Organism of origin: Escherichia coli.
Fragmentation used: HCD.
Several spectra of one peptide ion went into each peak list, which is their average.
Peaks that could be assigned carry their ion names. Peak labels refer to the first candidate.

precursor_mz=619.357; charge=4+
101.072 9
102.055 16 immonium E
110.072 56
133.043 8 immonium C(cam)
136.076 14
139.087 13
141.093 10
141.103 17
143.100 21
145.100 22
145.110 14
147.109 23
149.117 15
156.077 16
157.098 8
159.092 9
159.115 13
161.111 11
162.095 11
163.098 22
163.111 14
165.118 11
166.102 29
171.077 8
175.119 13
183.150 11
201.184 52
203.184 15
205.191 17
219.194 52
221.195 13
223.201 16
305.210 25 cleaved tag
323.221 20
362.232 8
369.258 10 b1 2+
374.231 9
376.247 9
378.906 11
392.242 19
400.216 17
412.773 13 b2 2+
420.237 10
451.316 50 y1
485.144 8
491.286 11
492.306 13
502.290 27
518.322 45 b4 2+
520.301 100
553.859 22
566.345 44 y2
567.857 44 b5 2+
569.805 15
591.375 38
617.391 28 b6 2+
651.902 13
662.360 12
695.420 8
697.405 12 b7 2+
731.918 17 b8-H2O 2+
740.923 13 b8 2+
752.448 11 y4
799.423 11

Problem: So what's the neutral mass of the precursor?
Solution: 2473.399 Da, calculated as (m/z − 1.00728) × 4.

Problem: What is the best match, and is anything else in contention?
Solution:
#1 [+304.2054]-K[+304.2054]SPNVVC[+57.0215]SLESVDK[+304.2054]	0.99

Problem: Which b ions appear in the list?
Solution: b1, b2, b4, b5, b6, b7 and b8.

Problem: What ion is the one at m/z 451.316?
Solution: The ion y1 accounts for m/z 451.316: the last residue (K), charge 1+.

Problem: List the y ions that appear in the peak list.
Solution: y1, y2 and y4.

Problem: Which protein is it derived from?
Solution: Glucitol operon repressor (srlR, P15082), residues 214 to 227.